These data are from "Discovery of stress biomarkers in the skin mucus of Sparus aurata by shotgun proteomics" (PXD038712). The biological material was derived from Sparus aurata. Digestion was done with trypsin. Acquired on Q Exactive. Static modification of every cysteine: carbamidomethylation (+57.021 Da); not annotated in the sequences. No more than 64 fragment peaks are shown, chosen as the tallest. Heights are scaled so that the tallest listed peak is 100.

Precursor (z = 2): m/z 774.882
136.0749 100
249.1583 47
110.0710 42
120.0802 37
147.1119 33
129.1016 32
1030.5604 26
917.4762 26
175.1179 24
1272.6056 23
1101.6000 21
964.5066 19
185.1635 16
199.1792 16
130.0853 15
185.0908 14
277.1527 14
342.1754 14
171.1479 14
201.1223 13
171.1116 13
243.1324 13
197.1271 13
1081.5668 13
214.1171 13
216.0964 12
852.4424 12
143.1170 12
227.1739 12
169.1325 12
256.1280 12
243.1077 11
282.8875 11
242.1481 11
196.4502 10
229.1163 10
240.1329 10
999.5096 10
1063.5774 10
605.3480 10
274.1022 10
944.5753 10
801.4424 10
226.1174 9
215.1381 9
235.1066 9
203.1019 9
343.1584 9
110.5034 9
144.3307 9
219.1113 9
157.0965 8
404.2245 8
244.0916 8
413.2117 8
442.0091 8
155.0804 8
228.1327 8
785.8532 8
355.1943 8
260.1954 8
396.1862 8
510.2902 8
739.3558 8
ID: LYSDAFLNDSYLK 99%
Mods: none
Chemical formula: C72H105N15O23
Bonds covered: 7 of 12
Organism: Sparus aurata
Residues whose order the peaks leave open: L1-Y2, S3-A5, N8-D9, S10-Y11
Fragment ions:
Imm-F	120.0802
y1-H2O	129.1016
y1-NH3	130.0853
Imm-Y	136.0749
y1	147.1119
a2	249.1583
y2	260.1954
internal SDA	274.1022
b2	277.1527
internal LND	343.1584
y4	510.2902
y6	739.3558
y7	852.4424
y8	999.5096
y11	1272.6056